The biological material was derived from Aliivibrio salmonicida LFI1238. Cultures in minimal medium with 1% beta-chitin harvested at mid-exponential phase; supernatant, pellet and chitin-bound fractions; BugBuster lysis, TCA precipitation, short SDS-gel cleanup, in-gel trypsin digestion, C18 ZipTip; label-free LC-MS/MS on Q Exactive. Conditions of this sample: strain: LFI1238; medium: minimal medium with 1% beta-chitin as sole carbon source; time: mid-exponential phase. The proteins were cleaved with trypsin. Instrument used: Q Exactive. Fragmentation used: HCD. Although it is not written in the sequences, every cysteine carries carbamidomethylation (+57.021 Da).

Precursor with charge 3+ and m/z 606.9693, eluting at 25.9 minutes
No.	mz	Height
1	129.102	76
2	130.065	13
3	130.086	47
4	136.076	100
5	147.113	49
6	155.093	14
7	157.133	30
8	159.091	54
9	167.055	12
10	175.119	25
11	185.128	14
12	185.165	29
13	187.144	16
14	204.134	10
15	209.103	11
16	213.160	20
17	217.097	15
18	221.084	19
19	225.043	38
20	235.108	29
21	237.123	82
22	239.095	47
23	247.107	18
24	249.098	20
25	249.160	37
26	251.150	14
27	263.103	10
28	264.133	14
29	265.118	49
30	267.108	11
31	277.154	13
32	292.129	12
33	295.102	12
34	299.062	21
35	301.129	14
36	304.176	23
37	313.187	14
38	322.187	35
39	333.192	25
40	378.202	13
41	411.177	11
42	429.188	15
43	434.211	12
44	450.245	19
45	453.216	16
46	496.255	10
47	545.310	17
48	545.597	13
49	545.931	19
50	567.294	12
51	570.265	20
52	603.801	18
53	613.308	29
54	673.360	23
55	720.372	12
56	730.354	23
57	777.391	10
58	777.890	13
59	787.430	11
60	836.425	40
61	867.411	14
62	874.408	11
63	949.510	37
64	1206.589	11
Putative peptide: ALHQYPLEHYAYWK - 99%
Mods: none; Elemental formula: C89H119N21O21; Calculated monoisotopic mass: 1817.8889 Da; Error: -1.6 ppm; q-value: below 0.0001; Protein match: MOSC domain-containing protein (VSAL_I1485, B6EL70); Residues the ladder does not order: A1-L2, P6-E8
Peak labels: 129.102 is y1-18; 130.086 is y1-17; 136.076 is imm. Y; 147.113 is y1; 157.133 is a2; 159.091 is imm. W; 185.128 is b2; 304.176 is b3-18; 322.187 is b3; 333.192 is y2; 429.188 is internal-HQY; 434.211 is y6(2+); 450.245 is b4; 496.255 is y3; 545.597 is y12(3+); 545.931 is y12(3+) M+1; 567.294 is y4; 603.801 is y9(2+); 613.308 is b5; 730.354 is y5; 867.411 is y6; 1206.589 is y9